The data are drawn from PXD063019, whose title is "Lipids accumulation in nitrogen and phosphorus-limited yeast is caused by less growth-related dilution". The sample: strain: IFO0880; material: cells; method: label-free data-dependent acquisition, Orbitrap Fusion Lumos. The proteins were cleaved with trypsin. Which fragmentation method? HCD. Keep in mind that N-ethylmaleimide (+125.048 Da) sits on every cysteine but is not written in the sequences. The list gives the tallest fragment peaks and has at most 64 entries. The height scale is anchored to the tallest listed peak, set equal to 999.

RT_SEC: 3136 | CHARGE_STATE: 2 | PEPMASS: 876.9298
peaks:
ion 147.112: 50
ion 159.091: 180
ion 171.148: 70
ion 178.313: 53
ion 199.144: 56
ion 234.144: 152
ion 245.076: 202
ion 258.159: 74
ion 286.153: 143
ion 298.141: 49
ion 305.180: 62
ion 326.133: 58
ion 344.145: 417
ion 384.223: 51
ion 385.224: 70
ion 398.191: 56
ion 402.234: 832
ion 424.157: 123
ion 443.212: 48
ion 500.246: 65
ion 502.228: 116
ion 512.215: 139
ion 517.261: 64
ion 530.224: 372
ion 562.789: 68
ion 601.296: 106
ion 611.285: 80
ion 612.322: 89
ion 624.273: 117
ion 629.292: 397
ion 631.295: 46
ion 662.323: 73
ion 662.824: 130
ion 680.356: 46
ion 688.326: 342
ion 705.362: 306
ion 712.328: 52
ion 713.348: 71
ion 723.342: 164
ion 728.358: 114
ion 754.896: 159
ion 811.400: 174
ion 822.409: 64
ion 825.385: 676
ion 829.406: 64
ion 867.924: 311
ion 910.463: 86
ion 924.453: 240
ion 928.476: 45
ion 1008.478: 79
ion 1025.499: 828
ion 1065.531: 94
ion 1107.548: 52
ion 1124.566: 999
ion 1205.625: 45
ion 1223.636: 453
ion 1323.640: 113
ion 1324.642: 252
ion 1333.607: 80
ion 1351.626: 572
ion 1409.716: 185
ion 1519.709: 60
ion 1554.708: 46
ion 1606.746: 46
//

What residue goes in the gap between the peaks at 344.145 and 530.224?
The spacing of 186.079 matches tryptophan (W), whose residue mass is 186.079.

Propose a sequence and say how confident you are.
  EDVWVVTVHGNDPASK (prob. 99%)

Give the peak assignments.
1124.566: y11, 402.234: y4, 1025.499: y10, 825.385: y8, 1351.626: b12, 1223.636: y12, 344.145: b3, 629.292: b5, 530.224: b4, 688.326: y7, 867.924: precursor-H2O++, 705.362: y13++, 924.453: y9, 245.076: b2, 1409.716: y13, 159.091: Imm-W, 811.400: b7-H2O, 754.896: y14++, 234.144: y2, 286.153: int. VW, 512.215: b4-H2O, 424.157: int. HGND, 502.228: a4, 728.358: b6, 601.296: a5, 1065.531: b9, 612.322: y12++, 910.463: b8-H2O, 611.285: b5-H2O, 1333.607: b12-H2O, 1008.478: y10-NH3, 258.159: int. VW-CO, 385.224: int. VWV, 171.148: int. VV-CO, 562.789: y11++, 500.246: int. DVWV, 829.406: b7, 517.261: y5, 305.180: y3, 1519.709: b14, 326.133: b3-H2O, 199.144: int. VV, 1107.548: y11-NH3, 384.223: y4-H2O, 147.112: y1, 1606.746: b15, 928.476: b8, 1205.625: y12-H2O

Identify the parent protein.
Uncharacterized protein (FGENESH: predicted gene_2.503, A0A0K3C9B2, Rhodotorula toruloides), residues 95 to 110; the same sequence is also encoded elsewhere (other genes: 1).

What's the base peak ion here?
The signal at m/z 1124.566 is annotated y11: the last 11 residues (VTVHGNDPASK), charge 1+.

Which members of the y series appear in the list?
y1, y2, y3, y4, y5, y7, y8, y9, y10, y11, y12, y13 and y14.